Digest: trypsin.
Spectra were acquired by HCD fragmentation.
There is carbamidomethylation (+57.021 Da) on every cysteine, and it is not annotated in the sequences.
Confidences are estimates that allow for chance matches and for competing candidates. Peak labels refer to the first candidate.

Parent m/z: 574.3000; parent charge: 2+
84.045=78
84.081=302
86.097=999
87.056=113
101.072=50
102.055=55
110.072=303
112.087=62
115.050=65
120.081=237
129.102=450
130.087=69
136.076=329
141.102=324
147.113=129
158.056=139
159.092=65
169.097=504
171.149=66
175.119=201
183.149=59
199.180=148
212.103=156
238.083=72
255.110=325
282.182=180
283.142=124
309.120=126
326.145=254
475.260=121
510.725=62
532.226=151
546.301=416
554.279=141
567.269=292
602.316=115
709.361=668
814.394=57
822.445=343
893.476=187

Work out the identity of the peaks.
86.097: imm. L/I
87.056: imm. N
112.087: imm. R-NH3
136.076: imm. Y
141.102: int PA-CO
158.056: b1
169.097: int PA
175.119: y1
238.083: b2-NH3
255.110: b2
282.182: int PAL
309.120: b3-NH3
326.145: b3
475.260: y4
546.301: y5
709.361: y6
822.445: y7
893.476: y8

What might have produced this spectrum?
(carb)-NPALYASNVR
Confidence: 0.90